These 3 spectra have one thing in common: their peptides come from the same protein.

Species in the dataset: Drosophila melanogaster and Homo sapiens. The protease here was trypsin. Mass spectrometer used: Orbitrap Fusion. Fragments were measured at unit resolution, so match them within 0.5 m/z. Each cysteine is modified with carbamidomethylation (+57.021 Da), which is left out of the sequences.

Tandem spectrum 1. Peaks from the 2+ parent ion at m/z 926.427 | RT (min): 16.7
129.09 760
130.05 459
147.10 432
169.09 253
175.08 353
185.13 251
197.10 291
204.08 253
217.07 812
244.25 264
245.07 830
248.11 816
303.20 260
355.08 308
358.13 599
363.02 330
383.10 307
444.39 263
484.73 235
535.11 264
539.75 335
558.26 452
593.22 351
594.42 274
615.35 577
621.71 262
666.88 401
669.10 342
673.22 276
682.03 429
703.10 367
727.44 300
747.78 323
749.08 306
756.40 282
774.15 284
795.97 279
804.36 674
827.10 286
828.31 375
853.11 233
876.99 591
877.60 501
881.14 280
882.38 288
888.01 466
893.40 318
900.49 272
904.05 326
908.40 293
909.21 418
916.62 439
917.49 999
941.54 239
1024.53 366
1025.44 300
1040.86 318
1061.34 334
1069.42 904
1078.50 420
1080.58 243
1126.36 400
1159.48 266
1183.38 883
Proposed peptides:
* MLIAETDHNAYTEDTK | 99%
Peak labels: 917.49 is p-H2O^2+; 245.07 is b2; 248.11 is y2; 217.07 is a2; 129.09 is y1-H2O; 804.36 is y14^2+; 358.13 is b3; 558.26 is b5; 147.10 is y1; 1078.50 is y9; 593.22 is y5; 539.75 is y9^2+; 363.02 is y3; 747.78 is y13^2+; 893.40 is b8-H2O; 756.40 is y6 or b7-H2O; 941.54 is y8

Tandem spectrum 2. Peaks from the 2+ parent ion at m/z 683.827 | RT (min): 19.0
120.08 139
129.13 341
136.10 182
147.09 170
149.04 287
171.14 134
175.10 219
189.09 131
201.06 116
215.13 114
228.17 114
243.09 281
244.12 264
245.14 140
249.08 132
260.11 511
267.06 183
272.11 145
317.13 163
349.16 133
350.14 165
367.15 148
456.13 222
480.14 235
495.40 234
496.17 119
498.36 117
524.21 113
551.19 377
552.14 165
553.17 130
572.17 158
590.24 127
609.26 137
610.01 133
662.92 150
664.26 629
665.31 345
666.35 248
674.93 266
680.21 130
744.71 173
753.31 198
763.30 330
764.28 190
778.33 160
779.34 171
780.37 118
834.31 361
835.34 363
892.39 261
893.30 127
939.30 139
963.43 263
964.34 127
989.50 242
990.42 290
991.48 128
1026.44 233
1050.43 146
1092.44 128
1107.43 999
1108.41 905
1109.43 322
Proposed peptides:
* MQGSEAVLAMSSR | 99%
Peak labels: 1107.43 is y11; 664.26 is y6; 260.11 is b2; 551.19 is y5; 834.31 is y8; 665.31 is y6 M+1; 763.30 is y7; 990.42 is a10; 243.09 is b2-NH3; 674.93 is p-H2O^2+; 963.43 is y9; 480.14 is y4; 175.10 is y1; 764.28 is y7 M+1; 552.14 is y5 M+1; 317.13 is b3; 1050.43 is y10; 349.16 is y3; 964.34 is y9 M+1

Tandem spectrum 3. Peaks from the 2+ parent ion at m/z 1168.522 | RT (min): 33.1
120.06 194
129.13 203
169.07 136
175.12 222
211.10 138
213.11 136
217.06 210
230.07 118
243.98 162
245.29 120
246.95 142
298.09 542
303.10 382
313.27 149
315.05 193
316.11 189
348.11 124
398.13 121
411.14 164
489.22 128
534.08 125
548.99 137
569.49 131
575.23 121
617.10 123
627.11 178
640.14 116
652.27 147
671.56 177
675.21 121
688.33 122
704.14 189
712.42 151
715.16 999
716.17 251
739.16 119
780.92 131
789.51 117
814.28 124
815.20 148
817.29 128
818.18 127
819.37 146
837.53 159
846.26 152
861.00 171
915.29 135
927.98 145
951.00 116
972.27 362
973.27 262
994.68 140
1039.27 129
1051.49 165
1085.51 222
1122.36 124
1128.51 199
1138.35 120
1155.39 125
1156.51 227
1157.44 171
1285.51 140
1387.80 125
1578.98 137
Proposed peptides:
* SEMPAEIMCMALGTVPEGEQR | 99%
Peak labels: 715.16 is y6; 303.10 is y2; 972.27 is y9; 973.27 is y9 M+1; 716.17 is y6 M+1; 1156.51 is y11; 1085.51 is y10; 175.12 is y1; 217.06 is b2; 627.11 is b6-H2O; 1157.44 is y11 M+1; 846.26 is y15^2+; 915.29 is y8; 489.22 is y4; 814.28 is y7; 348.11 is b3; 617.10 is a6

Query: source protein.
Splicing factor 3B subunit 3 (Sf3b3, Q9W0M7, Drosophila melanogaster).

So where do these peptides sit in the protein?
SEMPAEIMCMALGTVPEGEQR (581-601), MQGSEAVLAMSSR (715-727), MLIAETDHNAYTEDTK (806-821).

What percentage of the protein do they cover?
4%, that is 50 of 1227 residues.